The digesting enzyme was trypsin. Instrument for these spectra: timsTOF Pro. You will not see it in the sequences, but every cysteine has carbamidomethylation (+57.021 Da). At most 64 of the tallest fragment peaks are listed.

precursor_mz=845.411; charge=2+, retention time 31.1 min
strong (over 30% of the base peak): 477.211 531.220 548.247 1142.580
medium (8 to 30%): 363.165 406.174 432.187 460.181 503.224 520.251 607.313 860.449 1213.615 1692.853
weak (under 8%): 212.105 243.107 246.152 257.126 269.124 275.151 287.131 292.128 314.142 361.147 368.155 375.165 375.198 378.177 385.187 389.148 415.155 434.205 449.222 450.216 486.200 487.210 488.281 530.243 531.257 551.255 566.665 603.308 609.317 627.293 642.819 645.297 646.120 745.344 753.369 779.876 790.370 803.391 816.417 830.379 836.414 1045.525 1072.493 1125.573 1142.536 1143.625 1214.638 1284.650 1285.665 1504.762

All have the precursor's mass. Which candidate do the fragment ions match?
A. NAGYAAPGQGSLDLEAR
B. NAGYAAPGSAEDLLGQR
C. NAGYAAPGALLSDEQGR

A: NAGYAAPGQGSLDLEAR. Matching the b and y ions to the spectrum gives 18 for A, 12 for B and 12 for C.

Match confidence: 99%
Ion assignments: b3 (243.11) | y2 (246.15) | int. AGY (292.13) | int. AGYA (363.17) | y3 (375.20) | a4 (378.18) | b4-NH3 (389.15) | b4 (406.17) | b5-NH3 (460.18) | b5 (477.21) | y4 (488.28) | a6 (520.25) | b6-H2O (530.24) | b6-NH3 (531.22) | b6 (548.25) | y5 (603.31) | y12++ (607.31) | b7-H2O (627.29) | y13++ (642.82) | b7 (645.30) | y16-NH3++ (779.88) | b9 (830.38) | prec-H2O++ (836.41) | y8 (860.45) | y10 (1045.53) | y11 (1142.58) | y12 (1213.62) | y13 (1284.65) | y15 (1504.76)